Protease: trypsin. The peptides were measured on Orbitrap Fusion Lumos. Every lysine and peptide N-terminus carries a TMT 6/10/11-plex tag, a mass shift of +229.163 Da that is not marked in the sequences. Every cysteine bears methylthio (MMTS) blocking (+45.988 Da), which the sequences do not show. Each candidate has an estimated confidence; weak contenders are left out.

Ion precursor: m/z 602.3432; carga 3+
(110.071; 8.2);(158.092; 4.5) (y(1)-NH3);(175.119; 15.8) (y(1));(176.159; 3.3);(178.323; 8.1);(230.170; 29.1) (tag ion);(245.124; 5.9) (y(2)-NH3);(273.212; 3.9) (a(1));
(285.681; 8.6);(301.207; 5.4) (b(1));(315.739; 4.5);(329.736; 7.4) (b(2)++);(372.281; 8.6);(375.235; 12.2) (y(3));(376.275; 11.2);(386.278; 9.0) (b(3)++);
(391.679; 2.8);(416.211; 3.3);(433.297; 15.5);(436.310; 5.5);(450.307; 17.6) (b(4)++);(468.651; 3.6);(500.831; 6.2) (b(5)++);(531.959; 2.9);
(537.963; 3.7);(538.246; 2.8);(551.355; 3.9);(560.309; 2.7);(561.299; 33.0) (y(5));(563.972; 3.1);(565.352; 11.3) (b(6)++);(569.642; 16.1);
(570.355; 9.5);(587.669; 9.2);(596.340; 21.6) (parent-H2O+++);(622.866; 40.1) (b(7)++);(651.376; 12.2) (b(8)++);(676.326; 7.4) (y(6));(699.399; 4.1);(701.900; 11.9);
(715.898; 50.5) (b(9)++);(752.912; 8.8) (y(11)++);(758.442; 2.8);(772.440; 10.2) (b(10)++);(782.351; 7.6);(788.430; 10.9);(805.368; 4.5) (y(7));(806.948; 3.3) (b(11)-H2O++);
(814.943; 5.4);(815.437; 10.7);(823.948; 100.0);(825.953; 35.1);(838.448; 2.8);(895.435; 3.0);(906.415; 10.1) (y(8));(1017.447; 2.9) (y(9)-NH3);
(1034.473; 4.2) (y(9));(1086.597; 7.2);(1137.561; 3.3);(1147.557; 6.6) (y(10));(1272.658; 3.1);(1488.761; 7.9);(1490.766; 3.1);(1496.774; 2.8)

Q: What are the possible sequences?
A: AKLQTEN(+0.98)GELSR
How sure: secure, 99%

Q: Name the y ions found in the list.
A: y1, y3, y5, y6, y7, y8, y9, y10 and y11.

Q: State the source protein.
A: Myosin-7 (Myh7, Q91Z83), residues 1278 to 1289.

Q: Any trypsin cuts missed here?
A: Yes, 1; the enzyme did not cut after K2.